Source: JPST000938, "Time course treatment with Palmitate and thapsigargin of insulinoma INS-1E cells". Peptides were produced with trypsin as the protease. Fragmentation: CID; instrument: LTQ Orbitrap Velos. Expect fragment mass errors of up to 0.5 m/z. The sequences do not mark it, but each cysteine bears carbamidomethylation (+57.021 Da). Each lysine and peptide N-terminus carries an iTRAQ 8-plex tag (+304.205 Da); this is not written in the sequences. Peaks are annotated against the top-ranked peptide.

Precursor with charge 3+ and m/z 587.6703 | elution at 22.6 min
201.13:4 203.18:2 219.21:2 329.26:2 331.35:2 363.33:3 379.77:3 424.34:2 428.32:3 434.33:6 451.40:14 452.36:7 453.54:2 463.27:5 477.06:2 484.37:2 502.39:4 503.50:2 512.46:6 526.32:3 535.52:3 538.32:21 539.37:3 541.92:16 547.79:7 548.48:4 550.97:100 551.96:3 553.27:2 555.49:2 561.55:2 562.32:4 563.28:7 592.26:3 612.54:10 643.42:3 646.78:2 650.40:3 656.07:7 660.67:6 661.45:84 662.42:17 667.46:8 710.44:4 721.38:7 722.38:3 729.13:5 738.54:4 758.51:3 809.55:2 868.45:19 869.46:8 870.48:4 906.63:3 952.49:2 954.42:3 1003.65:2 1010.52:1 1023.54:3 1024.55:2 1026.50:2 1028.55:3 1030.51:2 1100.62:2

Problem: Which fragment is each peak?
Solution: 550.97 -> y8++; 661.45 -> b3; 538.32 -> y2; 662.42 -> b3 iso1; 541.92 -> y8-H2O++; 451.40 -> y1; 612.54 -> b9++; 667.46 -> y3; 547.79 -> b8++; 512.46 -> b7++; 562.32 -> b2; 738.54 -> y4; 502.39 -> y7++; 539.37 -> y2 iso1; 758.51 -> b4; 906.63 -> y6; 428.32 -> b5++; 1023.54 -> b7; 650.40 -> y3-NH3; 643.42 -> b3-H2O; 952.49 -> b6; 1003.65 -> y7; 1024.55 -> b7 iso1; 809.55 -> y5

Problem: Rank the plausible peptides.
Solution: EQVPPPAAESK (very strong, 99%)